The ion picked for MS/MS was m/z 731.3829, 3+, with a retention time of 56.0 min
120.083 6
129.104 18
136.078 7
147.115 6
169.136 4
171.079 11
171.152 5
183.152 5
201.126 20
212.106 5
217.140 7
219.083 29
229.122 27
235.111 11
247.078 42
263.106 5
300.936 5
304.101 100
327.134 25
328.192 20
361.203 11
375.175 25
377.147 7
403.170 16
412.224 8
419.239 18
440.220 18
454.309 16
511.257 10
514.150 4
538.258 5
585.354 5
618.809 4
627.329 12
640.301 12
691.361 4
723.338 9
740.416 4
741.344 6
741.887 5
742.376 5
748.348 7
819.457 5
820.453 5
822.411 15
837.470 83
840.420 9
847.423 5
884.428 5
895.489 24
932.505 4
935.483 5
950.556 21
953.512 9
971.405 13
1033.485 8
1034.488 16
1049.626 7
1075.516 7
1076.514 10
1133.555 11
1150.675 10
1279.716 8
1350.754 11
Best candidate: DMGVPNDIAETVIPLGANTHK - 99%
Theoretical neutral mass: 2191.0943 Da
Backbone bonds with an ion: 12 of 20
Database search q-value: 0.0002
Residues whose order the peaks leave open: D1-M2, P5-I8, G16-H20
Fragment annotation: y1 147.115, y6 627.329, y7 740.416, y8 837.470, y8(2+) 419.239, y9 950.556, y10 1049.626, y11 1150.675, y12 1279.716, y13 1350.754, y17(2+) 895.489, b2 247.078, b3 304.101, b4 403.170, y1-H2O 129.104, y8-H2O 819.457, a2 219.083, a4 375.175, internal TV 201.126, internal PN 212.106, internal PND 327.134, internal PNDI 440.220, internal PNDIA 511.257, internal PNDIAE 640.301, y8-H2O isotope 820.453
Looks chimeric with: DIVVSMDDMPPLK, charge 2, m/z 730.37; its peaks: b2 229.122, b3 328.192, y4 454.309, y5 585.354, y9 1033.485

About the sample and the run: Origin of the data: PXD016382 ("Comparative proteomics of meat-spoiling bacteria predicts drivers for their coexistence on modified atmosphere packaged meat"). Proteins were subjected to digestion with trypsin. The mass spectrometer used was Q Exactive HF-X, with HCD as the fragmentation method.